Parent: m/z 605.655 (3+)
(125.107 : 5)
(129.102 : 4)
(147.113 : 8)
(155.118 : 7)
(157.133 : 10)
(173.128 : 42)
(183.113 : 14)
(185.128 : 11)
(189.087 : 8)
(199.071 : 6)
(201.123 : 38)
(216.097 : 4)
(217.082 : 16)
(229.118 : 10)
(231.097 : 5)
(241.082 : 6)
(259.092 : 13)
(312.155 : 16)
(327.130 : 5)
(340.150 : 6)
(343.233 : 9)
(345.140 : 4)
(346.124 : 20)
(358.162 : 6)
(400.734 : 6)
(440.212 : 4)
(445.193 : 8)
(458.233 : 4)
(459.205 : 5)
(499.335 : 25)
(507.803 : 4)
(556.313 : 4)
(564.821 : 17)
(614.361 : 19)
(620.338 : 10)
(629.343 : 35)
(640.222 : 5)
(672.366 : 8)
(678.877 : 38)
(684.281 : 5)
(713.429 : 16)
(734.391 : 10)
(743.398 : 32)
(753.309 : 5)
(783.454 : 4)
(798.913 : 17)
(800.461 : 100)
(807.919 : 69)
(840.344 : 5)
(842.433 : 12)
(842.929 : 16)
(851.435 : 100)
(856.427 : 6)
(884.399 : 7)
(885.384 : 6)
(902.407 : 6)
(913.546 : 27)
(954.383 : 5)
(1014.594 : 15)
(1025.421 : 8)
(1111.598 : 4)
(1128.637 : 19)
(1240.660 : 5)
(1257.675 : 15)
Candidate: LSEEVENTISVDRPVK
Match probability: 99%
Not ruled out: nothing close
Mods: none | Share of listed intensity explained: 91% | From protein: Calpain-3 (CAPN3, P20807) | Species: Homo sapiens | Precursor neutral mass: 1813.943 Da | Residues whose order the peaks leave open: P14-V15
Explained peaks:
y1: 147.113
y3: 343.233
y4: 499.335
y5: 614.361
y6: 713.429
y7: 800.461
y7^2: 400.734
y8: 913.546
y9: 1014.594
y9^2: 507.803
y10: 1128.637
y10^2: 564.821
y11: 1257.675
y11^2: 629.343
y12^2: 678.877
y13^2: 743.398
y14^2: 807.919
y15^2: 851.435
b2: 201.123
b4: 459.205
b8: 902.407
y1-18: 129.102
y10-17^2: 556.313
y11-17: 1240.660
y11-18^2: 620.338
y13-18^2: 734.391
y14-18^2: 798.913
y15-18^2: 842.433
y15-17^2: 842.929
b2-18: 183.113
b3-18: 312.155
b8-18: 884.399
b8-17: 885.384
a2: 173.128
int. SE-28: 189.087
int. SE-18: 199.071
int. NT: 216.097
int. SE: 217.082
int. EV: 229.118
int. EE-28: 231.097
int. EE-18: 241.082
int. EE: 259.092
int. ENT-18: 327.130
int. EEV-18: 340.150
int. ENT: 345.140
int. SEE: 346.124
int. EEV: 358.162
int. SEEV: 445.193
int. SVDR: 458.233

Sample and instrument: The sample originates from Homo sapiens. Dissociation method: HCD.